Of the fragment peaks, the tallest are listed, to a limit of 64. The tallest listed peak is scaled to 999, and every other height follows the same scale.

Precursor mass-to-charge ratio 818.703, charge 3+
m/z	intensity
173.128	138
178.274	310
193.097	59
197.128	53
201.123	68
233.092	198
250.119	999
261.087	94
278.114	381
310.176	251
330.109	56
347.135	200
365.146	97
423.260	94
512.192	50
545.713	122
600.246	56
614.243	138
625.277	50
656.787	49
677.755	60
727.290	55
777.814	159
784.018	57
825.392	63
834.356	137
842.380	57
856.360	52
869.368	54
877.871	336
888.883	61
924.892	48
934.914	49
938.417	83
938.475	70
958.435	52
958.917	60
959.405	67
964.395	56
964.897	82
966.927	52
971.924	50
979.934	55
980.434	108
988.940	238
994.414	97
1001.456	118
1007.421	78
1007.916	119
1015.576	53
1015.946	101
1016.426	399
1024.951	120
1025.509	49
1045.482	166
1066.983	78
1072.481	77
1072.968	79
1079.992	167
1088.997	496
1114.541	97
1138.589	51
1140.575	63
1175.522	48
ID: NYSLTVNMEHLIGYNEDIYK with a calcium ion in place of two protons (+37.947 Da); the site is not settled (90%)
From protein: Minichromosome maintenance protein 5 (MCM5, P29496) | Location: 58-77 | Protein's organism: Saccharomyces cerevisiae
Peak labels: a2+ 250.119, y18++ 1088.997, b17++ 1016.426, b2+ 278.114, y2+ 310.176, y16++ 988.940, b3-H2O+ 347.135, y18-H2O++ 1079.992, y17++ 1045.482, b10++ 614.243, internal SL-CO 173.128, b17-NH3++ 1007.916, y8+ 1001.456, y16-NH3++ 980.434, y9+ 1114.541, b3+ 365.146, y3+ 423.260, b2-NH3+ 261.087, y15++ 938.417, b18++ 1072.968, b17-H2O++ 1007.421, internal SL 201.123, y14++ 888.883, b16++ 958.917, y16-H2O++ 979.934

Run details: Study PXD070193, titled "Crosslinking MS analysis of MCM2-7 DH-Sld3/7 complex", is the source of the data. Material from Saccharomyces cerevisiae was analysed. Conditions of this sample: run type: fraction series; material: purified MCM2-7 double hexamer-Sld3/Sld7 protein complex; treatment: BS3 crosslinking; dose: 5 mM BS3; extract: tryptic peptides, size exclusion enriched crosslinked peptides; fraction: SEC fraction 9. Proteins were cut into peptides with trypsin. The measurements were made on Orbitrap Fusion Lumos.